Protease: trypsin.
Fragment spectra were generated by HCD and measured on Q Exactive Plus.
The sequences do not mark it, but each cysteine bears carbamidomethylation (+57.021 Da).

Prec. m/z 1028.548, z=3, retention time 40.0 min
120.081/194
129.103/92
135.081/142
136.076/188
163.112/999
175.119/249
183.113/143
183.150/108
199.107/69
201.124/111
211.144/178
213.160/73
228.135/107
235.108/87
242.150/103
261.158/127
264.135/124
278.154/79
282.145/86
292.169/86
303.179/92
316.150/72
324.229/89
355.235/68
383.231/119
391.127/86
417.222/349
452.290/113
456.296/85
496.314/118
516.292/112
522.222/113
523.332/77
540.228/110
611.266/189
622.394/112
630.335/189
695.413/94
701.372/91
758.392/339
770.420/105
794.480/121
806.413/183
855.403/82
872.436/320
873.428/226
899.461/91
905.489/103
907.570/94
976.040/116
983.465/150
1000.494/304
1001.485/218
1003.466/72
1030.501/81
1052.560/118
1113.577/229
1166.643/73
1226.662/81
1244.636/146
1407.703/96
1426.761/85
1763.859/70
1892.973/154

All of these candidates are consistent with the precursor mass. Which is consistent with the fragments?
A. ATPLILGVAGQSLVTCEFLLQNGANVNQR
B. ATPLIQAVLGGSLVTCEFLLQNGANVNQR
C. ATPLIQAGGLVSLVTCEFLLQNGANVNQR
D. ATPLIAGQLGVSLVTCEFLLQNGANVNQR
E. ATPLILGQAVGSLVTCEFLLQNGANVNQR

B, ATPLIQAVLGGSLVTCEFLLQNGANVNQR.

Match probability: 0.99
Explained peaks:
| m/z | ion |
|---|---|
| 120.081 | imm. F |
| 175.119 | y1 |
| 183.113 | int SL-H2O |
| 183.150 | int PL-CO |
| 199.107 | int TP |
| 201.124 | int SL |
| 211.144 | int PL |
| 213.160 | int VL |
| 228.135 | int LGG |
| 242.150 | a3 |
| 303.179 | y2 |
| 324.229 | int PLI |
| 355.235 | a4 |
| 383.231 | b4 |
| 391.127 | int TCE |
| 417.222 | y3 |
| 452.290 | int PLIQ |
| 496.314 | b5 |
| 516.292 | y4 |
| 622.394 | int PLIQAV |
| 630.335 | y5 |
| 695.413 | b7 |
| 701.372 | y6 |
| 758.392 | y7 |
| 794.480 | b8 |
| 855.403 | y8-NH3 |
| 872.436 | y8 |
| 873.428 | y15-H2O(2+) |
| 907.570 | b9 |
| 983.465 | y9-NH3 |
| 1000.494 | y9 |
| 1113.577 | y10 |
| 1226.662 | y11 |
| 1763.859 | y15 |